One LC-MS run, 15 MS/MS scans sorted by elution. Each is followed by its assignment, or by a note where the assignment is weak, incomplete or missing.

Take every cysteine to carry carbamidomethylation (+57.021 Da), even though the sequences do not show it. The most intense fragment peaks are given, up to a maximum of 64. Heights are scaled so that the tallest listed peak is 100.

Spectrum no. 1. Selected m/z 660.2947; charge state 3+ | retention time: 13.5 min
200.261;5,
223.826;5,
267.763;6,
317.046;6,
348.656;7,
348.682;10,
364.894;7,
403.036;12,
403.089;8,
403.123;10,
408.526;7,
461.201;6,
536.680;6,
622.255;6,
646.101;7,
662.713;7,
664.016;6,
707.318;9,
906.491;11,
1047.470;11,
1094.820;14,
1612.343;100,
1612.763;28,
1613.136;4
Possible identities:
- WMFTGIMSSHFEAFCK (60%)
Fragment ions: 707.318 y12++, 622.255 y10++, 461.201 y7-NH3++

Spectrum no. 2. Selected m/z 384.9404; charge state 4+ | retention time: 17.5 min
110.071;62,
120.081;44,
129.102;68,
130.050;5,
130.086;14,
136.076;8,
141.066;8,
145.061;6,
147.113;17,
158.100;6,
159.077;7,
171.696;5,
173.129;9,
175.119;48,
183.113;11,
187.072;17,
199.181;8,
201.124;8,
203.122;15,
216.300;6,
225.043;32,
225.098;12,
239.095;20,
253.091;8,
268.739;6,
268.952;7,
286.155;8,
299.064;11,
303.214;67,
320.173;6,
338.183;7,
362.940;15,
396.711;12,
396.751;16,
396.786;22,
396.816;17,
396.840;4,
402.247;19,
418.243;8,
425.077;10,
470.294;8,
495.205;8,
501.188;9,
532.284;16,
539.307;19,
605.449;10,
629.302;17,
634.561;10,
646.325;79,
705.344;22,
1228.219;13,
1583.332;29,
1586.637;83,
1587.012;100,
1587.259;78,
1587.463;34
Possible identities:
- NKFESGEVNNDKR (90%)
Share of listed intensity explained: 23% | Bond coverage: 5 of 12 | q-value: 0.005 | Species: Schistosoma mansoni
Fragment ions: 646.325 y5+, 303.214 y2+, 175.119 y1+, 120.081 imm(F), 629.302 y5-NH3+, 532.284 y4+, 418.243 y3+

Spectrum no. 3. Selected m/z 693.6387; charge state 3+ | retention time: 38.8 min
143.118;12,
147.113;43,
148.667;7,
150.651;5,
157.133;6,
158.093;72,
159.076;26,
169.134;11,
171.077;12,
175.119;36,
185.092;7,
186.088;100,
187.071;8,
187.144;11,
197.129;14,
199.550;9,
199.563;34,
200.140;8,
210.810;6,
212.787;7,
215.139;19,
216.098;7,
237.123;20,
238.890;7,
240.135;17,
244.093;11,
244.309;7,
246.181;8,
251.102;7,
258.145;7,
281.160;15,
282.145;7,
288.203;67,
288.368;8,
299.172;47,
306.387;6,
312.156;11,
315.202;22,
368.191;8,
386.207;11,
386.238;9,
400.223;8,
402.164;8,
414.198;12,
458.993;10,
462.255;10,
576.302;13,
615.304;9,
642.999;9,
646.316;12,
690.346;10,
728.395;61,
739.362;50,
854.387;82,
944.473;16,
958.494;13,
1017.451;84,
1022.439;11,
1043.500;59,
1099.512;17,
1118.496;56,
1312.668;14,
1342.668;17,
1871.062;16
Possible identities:
- NAITGENCTTYDYNSEVK (99%)
Share of listed intensity explained: 52% | Bond coverage: 11 of 17 | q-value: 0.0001 | Species: Schistosoma mansoni
Fragment ions: 186.088 b2+, 1017.451 y8+, 854.387 y7+, 158.093 a2+, 1118.496 y9+, 739.362 y6+, 299.172 b3+, 147.113 y1+, 159.076 int TG, 215.139 int IT, 281.160 b3-H2O+, 197.129 int IT-H2O, 576.302 y5+, 244.093 int EN, 187.144 int IT-CO, 462.255 y4+, 187.071 int GE, 402.164 int TGEN, 246.181 y2+, 400.223 b4+, 282.145 b3-NH3+, 216.098 int EN-CO

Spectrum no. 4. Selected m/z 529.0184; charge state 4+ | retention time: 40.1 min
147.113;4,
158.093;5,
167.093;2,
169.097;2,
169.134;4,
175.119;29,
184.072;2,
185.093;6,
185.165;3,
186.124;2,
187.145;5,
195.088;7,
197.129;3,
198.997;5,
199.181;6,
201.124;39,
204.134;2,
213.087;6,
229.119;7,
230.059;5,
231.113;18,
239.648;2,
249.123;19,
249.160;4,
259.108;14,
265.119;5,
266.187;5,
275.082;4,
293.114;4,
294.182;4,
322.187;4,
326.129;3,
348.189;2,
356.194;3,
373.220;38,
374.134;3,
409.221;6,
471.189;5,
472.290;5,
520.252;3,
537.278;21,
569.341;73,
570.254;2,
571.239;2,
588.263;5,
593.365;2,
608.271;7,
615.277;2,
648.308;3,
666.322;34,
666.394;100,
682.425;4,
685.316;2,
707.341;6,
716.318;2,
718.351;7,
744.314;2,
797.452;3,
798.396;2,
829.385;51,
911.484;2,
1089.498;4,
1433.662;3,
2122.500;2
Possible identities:
- NETKDPILLSGTHVMEGSGK (90%)
Share of listed intensity explained: 7% | Bond coverage: 10 of 19 | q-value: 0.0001
Fragment ions: 608.271 y6+, 707.341 y7+, 588.263 b5+, 147.113 y1+, 1089.498 y11+, 798.396 b7+, 570.254 b5-H2O+, 348.189 y4+, 186.124 y2-H2O+, 911.484 b8+, 204.134 y2+, 685.316 b6+, 571.239 b5-NH3+

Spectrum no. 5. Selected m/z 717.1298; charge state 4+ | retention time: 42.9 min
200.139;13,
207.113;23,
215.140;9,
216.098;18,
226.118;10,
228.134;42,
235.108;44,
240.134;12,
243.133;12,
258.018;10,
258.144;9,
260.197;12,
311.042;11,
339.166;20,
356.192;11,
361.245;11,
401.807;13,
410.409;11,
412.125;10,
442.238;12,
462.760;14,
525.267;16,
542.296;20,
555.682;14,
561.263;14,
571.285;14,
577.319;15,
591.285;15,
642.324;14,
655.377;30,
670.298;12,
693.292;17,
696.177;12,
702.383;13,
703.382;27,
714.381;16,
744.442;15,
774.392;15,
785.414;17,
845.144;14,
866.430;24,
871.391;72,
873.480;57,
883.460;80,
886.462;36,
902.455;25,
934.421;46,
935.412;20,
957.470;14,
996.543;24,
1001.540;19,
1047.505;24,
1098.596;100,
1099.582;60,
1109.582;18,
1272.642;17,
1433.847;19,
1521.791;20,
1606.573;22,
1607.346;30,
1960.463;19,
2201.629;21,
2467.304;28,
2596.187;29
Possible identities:
- KLEGNINNLQVQLEEEKTAHSETIK (85%)
Share of listed intensity explained: 23% | Bond coverage: 11 of 24 | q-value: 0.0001 | Species: Schistosoma mansoni
Fragment ions: 883.460 b8+, 886.462 y8+, 655.377 b6+, 996.543 b9+, 866.430 b8-NH3+, 542.296 b5+, 1272.642 y11+, 785.414 y7+, 714.381 y6+, 525.267 b5-NH3+, 577.319 y5+, 260.197 y2+, 442.238 b8++, 361.245 y3+, 356.192 int NLQ

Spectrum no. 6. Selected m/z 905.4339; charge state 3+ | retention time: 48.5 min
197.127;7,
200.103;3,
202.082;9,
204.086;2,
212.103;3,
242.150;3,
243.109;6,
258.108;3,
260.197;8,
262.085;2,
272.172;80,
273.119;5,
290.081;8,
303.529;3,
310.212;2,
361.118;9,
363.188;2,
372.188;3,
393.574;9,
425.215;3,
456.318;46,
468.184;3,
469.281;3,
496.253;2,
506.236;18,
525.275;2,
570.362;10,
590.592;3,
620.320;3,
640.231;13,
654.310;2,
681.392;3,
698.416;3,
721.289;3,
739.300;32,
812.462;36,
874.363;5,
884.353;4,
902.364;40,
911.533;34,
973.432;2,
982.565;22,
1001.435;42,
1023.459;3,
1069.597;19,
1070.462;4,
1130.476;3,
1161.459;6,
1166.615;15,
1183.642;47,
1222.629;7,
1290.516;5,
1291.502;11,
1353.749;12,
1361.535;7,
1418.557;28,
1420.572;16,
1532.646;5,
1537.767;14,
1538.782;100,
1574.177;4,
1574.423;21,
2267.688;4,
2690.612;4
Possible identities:
- SDQHGDVYVCEAGINSAVNQNPVIK (99%)
Share of listed intensity explained: 60% | Bond coverage: 18 of 24 | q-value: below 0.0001 | Species: Schistosoma mansoni
Fragment ions: 1183.642 y11+, 456.318 y4+, 1001.435 b9+, 902.364 b8+, 812.462 y7+, 911.533 y8+, 739.300 b7+, 1418.557 b13+, 982.565 y9+, 1069.597 y10+, 1166.615 y11-NH3+, 640.231 b6+, 1353.749 y13+, 570.362 y5+, 202.082 int NS, 361.118 int CEA, 260.197 y2+, 290.081 int CE, 1361.535 b12+, 197.127 int PV, 1161.459 b10+, 243.109 int NQ, 1290.516 b11+, 874.363 a8+, 273.119 int NSA, 884.353 b8-H2O+, 212.103 int NP, 681.392 y6-NH3+, 372.188 int GINS, 698.416 y6+, 468.184 b4+, 258.108 int EAG, 721.289 b7-H2O+, 242.150 int AGI, 973.432 a9+, 310.212 int PVI, 262.085 int CE-CO

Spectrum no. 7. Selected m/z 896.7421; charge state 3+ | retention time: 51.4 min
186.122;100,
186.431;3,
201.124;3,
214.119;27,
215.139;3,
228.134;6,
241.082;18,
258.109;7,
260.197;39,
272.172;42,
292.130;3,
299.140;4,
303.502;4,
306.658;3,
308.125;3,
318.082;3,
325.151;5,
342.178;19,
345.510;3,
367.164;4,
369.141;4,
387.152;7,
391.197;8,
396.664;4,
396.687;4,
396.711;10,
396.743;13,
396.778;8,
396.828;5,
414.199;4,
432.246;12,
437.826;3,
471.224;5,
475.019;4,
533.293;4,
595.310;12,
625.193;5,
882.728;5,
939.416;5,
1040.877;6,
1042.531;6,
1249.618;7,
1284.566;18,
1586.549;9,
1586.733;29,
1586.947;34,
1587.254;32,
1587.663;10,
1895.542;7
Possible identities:
- NVQEEATEEDIRDKFCEYGDIK (90%)
Share of listed intensity explained: 41% | Bond coverage: 6 of 21 | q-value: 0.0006 | Species: Schistosoma mansoni
Fragment ions: 186.122 a2+, 260.197 y2+, 214.119 b2+, 342.178 b3+, 595.310 y5+, 432.246 y4+, 391.197 int DKF, 387.152 int QEE, 471.224 b4+, 325.151 b3-NH3+, 369.141 int QEE-H2O

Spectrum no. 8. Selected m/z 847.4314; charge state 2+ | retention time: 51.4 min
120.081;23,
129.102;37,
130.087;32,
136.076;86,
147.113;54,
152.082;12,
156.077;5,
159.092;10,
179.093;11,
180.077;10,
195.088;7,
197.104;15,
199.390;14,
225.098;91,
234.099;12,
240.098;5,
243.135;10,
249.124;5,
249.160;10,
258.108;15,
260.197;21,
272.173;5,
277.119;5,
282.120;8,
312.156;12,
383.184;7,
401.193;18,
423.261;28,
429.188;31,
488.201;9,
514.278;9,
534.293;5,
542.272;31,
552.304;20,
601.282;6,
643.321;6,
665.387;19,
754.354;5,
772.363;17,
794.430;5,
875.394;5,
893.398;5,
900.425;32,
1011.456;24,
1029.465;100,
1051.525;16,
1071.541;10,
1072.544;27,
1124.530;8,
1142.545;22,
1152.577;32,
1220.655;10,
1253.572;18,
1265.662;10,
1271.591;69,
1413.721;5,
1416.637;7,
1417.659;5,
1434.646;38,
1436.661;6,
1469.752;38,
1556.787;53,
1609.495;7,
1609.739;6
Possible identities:
- HSGFLTEQEIEYIK (90%)
Share of listed intensity explained: 83% | Bond coverage: 13 of 13 | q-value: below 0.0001 | Species: Schistosoma mansoni
Fragment ions: 1029.465 b9+, 225.098 b2+, 136.076 imm(Y), 1271.591 b11+, 147.113 y1+, 1556.787 y13+, 1469.752 y12+, 1434.646 b12+, 129.102 y1-H2O+, 900.425 b8+, 130.087 y1-NH3+, 1152.577 y9+, 429.188 b4+, 542.272 b5+, 423.261 y3+, 1011.456 b9-H2O+, 120.081 imm(F), 1142.545 b10+, 260.197 y2+, 552.304 y4+, 665.387 y5+, 1253.572 b11-H2O+, 401.193 a4+, 772.363 b7+, 1051.525 y8+, 197.104 a2+, 258.108 int EQ, 243.135 int EI, 1265.662 y10+, 514.278 a5+, 488.201 int TEQE, 282.120 b3+, 1124.530 b10-H2O+, 1416.637 b12-H2O+, 643.321 b6+, 794.430 y6+, 240.098 int EQ-H2O, 754.354 b7-H2O+, 534.293 y4-H2O+

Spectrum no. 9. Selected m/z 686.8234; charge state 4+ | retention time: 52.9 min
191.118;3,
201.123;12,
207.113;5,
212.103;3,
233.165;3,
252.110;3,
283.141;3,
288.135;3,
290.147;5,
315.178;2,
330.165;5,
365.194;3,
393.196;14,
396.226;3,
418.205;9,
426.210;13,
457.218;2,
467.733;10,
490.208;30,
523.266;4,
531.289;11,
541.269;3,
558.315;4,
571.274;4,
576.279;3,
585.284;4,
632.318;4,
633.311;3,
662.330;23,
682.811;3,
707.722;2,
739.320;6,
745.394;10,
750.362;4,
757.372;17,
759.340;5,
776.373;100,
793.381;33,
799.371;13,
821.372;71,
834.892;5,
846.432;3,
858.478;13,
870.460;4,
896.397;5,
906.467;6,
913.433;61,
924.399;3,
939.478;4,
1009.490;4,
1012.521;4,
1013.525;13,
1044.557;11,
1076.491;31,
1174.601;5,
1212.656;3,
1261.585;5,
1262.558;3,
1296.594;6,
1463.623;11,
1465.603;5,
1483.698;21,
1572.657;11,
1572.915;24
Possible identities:
- RGEM[Oxidation]PPHIFSISDNAYHNMLQDR (99%)
Share of listed intensity explained: 71% | Bond coverage: 14 of 22 | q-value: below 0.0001
Fragment ions: 776.373 y6+, 821.372 b7+, 913.433 y7+, 793.381 a7+, 1076.491 y8+, 490.208 b4+, 662.330 y5+, 1483.698 b13+, 757.372 b7-CH4SO+, 426.210 b4-CH4SO+, 799.371 b14++, 201.123 int SI, 1463.623 y12+, 531.289 y4+, 467.733 b8++, 418.205 y3+, 759.340 y6-NH3+, 834.892 b15++, 1261.585 y10+, 896.397 y7-NH3+, 290.147 y2+, 632.318 b11-H2O++, 523.266 b5-CH4SO+, 870.460 b8-CH4SO+, 541.269 b9++, 252.110 int HN, 457.218 y7++, 315.178 a3+

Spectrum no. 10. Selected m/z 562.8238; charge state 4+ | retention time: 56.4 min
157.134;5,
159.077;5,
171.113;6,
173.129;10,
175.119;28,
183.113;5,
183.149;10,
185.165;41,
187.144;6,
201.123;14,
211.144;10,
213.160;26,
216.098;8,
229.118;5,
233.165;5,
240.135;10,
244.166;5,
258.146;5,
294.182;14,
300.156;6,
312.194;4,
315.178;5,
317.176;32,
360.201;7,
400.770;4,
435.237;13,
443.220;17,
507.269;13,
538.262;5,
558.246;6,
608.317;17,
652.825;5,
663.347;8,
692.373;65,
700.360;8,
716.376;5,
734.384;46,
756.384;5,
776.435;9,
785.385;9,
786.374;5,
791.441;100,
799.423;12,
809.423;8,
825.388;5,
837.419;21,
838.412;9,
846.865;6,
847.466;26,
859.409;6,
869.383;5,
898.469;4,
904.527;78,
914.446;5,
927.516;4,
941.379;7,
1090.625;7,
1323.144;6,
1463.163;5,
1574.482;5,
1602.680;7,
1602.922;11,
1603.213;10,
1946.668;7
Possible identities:
- LPVTHVEAPLTSVIVEYRPK (90%)
Share of listed intensity explained: 41% | Bond coverage: 8 of 19 | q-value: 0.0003 | Species: Schistosoma mansoni
Fragment ions: 791.441 y6+, 904.527 y7+, 692.373 y5+, 847.466 b8+, 294.182 int PLT-H2O, 435.237 int PVTH, 183.149 a2+, 211.144 b2+, 776.435 b7+, 663.347 int PVTHVE, 1090.625 y9+, 300.156 int VEA, 244.166 y2+, 312.194 int PLT

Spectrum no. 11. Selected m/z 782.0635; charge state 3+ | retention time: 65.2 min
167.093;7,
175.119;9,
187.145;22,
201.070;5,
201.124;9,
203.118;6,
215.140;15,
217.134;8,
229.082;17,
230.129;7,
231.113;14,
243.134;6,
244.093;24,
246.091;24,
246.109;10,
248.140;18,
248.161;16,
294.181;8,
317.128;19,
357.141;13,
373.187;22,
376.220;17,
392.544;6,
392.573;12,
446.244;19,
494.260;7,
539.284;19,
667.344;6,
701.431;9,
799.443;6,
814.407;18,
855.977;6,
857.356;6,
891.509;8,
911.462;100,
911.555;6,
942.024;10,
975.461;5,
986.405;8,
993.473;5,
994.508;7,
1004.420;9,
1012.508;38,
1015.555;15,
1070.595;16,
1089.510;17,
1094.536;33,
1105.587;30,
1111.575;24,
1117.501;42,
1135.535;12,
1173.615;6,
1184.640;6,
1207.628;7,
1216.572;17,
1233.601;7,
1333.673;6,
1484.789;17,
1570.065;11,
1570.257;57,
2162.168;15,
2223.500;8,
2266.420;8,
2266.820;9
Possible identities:
- QFGSGDRWSIVVTPFQYGATK (90%)
Share of listed intensity explained: 41% | Bond coverage: 8 of 20 | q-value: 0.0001
Fragment ions: 911.462 y8+, 1117.501 b10-NH3+, 1012.508 y9+, 1094.536 y10-NH3+, 1111.575 y10+, 373.187 int PFQ, 539.284 y5+, 248.140 a2+, 814.407 y7+, 376.220 y4+, 1216.572 b11-NH3+, 248.161 y2+, 1004.420 b9-NH3+, 994.508 y9-H2O+, 1233.601 b11+, 667.344 y6+

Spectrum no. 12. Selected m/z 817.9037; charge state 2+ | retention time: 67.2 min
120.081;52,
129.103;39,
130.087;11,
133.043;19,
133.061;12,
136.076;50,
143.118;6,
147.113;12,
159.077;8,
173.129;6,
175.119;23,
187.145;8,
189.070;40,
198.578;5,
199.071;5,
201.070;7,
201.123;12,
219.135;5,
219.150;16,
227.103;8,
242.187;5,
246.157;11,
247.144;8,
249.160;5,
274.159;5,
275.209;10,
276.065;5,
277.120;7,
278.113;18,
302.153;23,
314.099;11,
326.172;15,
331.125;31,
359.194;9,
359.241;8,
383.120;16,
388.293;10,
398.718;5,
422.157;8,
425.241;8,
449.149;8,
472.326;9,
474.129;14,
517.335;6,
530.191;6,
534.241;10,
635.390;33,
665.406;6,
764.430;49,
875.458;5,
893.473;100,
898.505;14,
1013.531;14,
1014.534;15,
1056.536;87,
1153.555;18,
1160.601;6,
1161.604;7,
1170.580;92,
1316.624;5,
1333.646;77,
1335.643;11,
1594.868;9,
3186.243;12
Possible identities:
- MGIYNYEEYLLAR (90%)
Share of listed intensity explained: 56% | Bond coverage: 11 of 12 | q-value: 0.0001
Fragment ions: 893.473 y7+, 1170.580 y9+, 1056.536 y8+, 1333.646 y10+, 136.076 imm(Y), 764.430 y6+, 189.070 b2+, 635.390 y5+, 302.153 b3+, 175.119 y1+, 1153.555 y9-NH3+, 278.113 int YN, 246.157 y2+, 472.326 y4+, 359.241 y3+, 422.157 int YEE, 1316.624 y10-NH3+, 875.458 y7-H2O+, 274.159 a3+

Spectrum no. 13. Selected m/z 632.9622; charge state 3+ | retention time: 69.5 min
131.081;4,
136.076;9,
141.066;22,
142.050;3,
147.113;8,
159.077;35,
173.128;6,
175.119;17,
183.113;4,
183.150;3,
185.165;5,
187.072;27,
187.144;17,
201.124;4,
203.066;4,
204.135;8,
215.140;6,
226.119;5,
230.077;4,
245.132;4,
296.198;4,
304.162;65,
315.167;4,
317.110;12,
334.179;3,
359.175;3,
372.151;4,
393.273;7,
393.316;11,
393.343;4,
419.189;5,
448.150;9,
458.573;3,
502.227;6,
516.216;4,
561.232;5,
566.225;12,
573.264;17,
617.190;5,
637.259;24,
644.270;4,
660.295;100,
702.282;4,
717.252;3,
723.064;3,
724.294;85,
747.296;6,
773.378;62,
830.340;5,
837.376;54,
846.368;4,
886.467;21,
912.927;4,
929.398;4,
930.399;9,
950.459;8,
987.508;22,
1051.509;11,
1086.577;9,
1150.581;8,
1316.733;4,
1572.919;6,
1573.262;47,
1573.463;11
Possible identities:
- GESDNMIVTILSAM[Oxidation]DER (99%)
Share of listed intensity explained: 76% | Bond coverage: 11 of 16 | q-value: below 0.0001 | Species: Schistosoma mansoni
Fragment ions: 660.295 y6-CH4SO+, 724.294 y6+, 304.162 y2+, 773.378 y7-CH4SO+, 837.376 y7+, 159.077 a2+, 187.072 b2+, 637.259 y5+, 987.508 y9-CH4SO+, 886.467 y8-CH4SO+, 175.119 y1+, 187.144 int TI-CO, 573.264 y5-CH4SO+, 317.110 int SDN, 566.225 y4+, 1051.509 y9+, 448.150 int SDNM, 1086.577 y10-CH4SO+, 950.459 y8+, 1150.581 y10+, 173.128 int VT-CO, 747.296 b7+, 215.140 int TI, 502.227 y4-CH4SO+, 617.190 b6-NH3+, 419.189 y3+, 230.077 int DN, 183.113 int VT-H2O, 929.398 b9-H2O+, 203.066 int SD, 201.124 int VT, 245.132 int MI, 846.368 b8+, 359.175 int NMI

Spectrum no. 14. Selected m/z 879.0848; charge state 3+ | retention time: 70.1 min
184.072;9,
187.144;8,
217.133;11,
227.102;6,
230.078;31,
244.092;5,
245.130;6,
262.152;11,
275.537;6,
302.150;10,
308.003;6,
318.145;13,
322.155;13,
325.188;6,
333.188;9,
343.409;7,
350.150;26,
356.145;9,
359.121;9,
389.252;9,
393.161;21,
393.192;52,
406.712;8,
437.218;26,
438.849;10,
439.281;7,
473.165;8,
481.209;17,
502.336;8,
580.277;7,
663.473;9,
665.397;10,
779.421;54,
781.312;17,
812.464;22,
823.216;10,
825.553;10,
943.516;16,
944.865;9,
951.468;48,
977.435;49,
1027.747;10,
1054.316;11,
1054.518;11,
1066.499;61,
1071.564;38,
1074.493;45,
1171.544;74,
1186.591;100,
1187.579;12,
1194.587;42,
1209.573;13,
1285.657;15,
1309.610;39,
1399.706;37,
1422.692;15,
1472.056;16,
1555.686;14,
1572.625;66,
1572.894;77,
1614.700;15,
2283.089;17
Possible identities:
- FPGYYVAGDGSVLDKDGDFWITGR (90%)
Share of listed intensity explained: 27% | Bond coverage: 9 of 23 | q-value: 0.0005 | Species: Schistosoma mansoni
Fragment ions: 1066.499 y9+, 779.421 y6+, 951.468 y8+, 1194.587 y10+, 1309.610 y11+, 230.078 int GDG, 481.209 int PGYY, 1422.692 y12+, 318.145 int PGY, 217.133 a2+, 302.150 b3+, 333.188 y3+, 580.277 int PGYYV, 245.130 b2+, 244.092 int AGD

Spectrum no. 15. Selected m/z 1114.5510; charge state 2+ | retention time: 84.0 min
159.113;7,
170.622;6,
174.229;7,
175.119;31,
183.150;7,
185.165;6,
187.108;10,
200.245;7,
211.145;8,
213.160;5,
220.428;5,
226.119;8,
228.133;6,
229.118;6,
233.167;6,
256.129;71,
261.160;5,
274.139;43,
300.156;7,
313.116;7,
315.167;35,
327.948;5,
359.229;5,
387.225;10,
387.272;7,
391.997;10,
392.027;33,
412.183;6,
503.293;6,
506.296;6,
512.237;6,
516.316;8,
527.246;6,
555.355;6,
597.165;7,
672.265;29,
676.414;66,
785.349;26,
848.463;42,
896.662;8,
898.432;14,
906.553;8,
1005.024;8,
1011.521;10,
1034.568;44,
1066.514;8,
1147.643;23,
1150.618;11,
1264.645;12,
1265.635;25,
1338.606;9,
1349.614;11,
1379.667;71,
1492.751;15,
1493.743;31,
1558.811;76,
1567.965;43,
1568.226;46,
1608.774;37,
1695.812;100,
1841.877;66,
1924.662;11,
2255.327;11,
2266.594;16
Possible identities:
- SSVIFSDIDDDEYLLELVR (99%)
Share of listed intensity explained: 26% | Bond coverage: 8 of 18 | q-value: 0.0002 | Species: Schistosoma mansoni
Fragment ions: 1379.667 y11+, 256.129 b3-H2O+, 1841.877 y15+, 274.139 b3+, 175.119 y1+, 1492.751 y12+, 1264.645 y10+, 387.225 b4+, 516.316 y4+, 387.272 y3+, 359.229 a4+

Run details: The sample originates from Schistosoma mansoni. Sample conditions: material: esophageal fragment; time: adult, 45 days after mouse infection. The digestion used trypsin.